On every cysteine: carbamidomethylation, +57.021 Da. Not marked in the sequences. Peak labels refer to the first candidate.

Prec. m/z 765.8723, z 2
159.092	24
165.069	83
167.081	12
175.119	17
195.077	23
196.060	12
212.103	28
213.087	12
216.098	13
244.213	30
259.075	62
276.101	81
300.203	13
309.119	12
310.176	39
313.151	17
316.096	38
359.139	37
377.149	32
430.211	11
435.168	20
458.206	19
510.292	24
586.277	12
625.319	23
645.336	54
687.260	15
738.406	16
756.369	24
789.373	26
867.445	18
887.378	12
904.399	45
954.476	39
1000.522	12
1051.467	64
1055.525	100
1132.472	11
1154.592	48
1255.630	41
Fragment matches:
m/z 310.176: y2 +YK
m/z 510.292: y4 +SI
m/z 625.319: y5 +D
m/z 738.406: y6 +I
m/z 867.445: y7 +E
m/z 954.476: y8 +S
m/z 1055.525: y9 +T
m/z 1154.592: y10 +V
m/z 1255.630: y11 +T
m/z 276.101: b2 +M[+15.9949]Q
m/z 377.149: b3 +T
m/z 212.103: b2-CH4SO
m/z 259.075: b2-NH3
m/z 313.151: b3-CH4SO
m/z 359.139: b3-H2O
m/z 458.206: b4-H2O
Suggested sequence: M[+15.9949]QTVTSEIDSIYK
Confidence in the match: near certain
PTMs: oxidation on M1
Formula: C65H107N15O25S
Intensity explained: 51%
Cleavages seen: 9 of 12
Species: Entamoeba histolytica
Measured neutral mass: 1529.730 Da

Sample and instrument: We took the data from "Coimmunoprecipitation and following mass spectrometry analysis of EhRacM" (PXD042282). Sample species: Entamoeba histolytica HM-1:IMSS. The proteins underwent trypsin digestion. The data come from Orbitrap Fusion Lumos.